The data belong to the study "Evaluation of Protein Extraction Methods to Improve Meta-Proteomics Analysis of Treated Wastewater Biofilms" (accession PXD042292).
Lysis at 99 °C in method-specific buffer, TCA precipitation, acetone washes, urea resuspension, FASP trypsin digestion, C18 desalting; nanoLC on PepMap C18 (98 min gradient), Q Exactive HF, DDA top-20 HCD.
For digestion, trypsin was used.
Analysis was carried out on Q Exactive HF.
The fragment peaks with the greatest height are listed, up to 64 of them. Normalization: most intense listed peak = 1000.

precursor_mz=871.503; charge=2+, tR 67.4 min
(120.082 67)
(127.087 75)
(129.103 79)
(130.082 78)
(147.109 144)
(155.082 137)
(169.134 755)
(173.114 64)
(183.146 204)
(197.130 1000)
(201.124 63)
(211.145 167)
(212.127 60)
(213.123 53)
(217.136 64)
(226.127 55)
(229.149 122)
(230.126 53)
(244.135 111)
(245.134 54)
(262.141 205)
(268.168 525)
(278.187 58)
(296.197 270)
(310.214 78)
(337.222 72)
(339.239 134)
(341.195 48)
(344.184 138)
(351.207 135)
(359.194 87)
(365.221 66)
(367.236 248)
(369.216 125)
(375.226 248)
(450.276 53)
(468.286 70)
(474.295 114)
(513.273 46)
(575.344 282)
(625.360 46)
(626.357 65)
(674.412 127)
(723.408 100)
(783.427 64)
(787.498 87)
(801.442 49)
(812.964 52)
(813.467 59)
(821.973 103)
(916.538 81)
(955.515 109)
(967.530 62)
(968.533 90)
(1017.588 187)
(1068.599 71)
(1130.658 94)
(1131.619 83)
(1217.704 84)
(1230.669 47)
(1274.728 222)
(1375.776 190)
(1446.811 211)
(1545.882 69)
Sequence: VPVATGSLTELVTVLDK
Estimated probability: 60%
Also possible: VPVATGSLTELTVVLDK (40%)
Measured neutral mass: 1740.991 Da
Labelled peaks (best match): 197.130 b2, 169.134 a2, 268.168 internal PVA, 575.344 y5, 296.197 b3, 375.226 y3, 367.236 b4, 1274.728 y12, 1446.811 y14, 262.141 y2, 1375.776 y13, 1017.588 y9, 344.184 internal LTE, 339.239 a4, 674.412 y6, 369.216 internal PVAT, 474.295 y4, 955.515 b10, 821.973 y16++, 787.498 y7, 359.194 internal TGSL, 1217.704 y11, 916.538 y8, 129.103 y1-H2O, 1068.599 b11, 468.286 b5, 1545.882 y15, 201.124 internal SL, 813.467 y16-H2O++ isotope, 278.187 b3-H2O, 450.276 b5-H2O, 812.964 y16-H2O++, 513.273 internal PVATGS